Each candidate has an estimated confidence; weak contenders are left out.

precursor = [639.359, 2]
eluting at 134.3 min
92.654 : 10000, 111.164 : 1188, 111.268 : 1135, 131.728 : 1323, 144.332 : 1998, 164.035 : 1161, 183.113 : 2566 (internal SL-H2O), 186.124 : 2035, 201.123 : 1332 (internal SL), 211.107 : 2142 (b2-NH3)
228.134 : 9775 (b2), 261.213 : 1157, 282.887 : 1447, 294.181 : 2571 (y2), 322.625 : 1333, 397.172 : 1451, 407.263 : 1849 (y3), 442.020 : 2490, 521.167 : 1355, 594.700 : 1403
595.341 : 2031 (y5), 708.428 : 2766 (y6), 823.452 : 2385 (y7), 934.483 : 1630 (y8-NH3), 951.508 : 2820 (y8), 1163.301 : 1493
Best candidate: INVQDITSLFK (firm)
Modifications: none | Molecular formula: C58H96N14O18 | Share of listed intensity explained: 51% | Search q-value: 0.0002 | Taxon: Sparus aurata | Neutral mass: 1276.703 Da

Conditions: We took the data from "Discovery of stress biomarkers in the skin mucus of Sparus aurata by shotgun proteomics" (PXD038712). The analysed material came from Sparus aurata. The sample: material: skin mucus; treatment: hypoxia. Protein cleavage by trypsin. Run on Q Exactive.